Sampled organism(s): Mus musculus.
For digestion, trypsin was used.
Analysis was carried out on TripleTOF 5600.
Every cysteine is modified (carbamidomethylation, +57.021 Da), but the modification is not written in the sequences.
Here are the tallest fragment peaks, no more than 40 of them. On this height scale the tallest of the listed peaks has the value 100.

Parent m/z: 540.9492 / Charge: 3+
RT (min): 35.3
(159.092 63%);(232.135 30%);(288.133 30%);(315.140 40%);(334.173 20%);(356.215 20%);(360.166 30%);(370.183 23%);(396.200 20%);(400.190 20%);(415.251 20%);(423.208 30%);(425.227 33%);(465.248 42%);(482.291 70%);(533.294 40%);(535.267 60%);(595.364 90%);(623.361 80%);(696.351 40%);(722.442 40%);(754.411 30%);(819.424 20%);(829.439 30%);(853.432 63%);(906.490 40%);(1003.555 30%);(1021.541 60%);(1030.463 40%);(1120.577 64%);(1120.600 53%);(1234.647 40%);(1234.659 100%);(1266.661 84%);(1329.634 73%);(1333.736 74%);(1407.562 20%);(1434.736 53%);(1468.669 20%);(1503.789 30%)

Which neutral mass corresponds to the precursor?
It comes to 1619.826 Da, via (m/z − 1.00728) × 3.

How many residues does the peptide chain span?
Peptide length = 14 residues.

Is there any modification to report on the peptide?
No modification to report.

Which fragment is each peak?
595.364 is y5 | 482.291 is y4 | 1120.577 is y10 | 159.092 is imm(W) | 535.267 is parent-NH3+++ | 1434.736 is y13 | 465.248 is y4-NH3 | 1234.647 is y11 | 906.490 is y8 | 288.133 is b2

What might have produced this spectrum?
1. WTVNVDSSHIIHGR, secure

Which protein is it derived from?
Cubilin (Cubn, Q9JLB4), residues 1880 to 1893.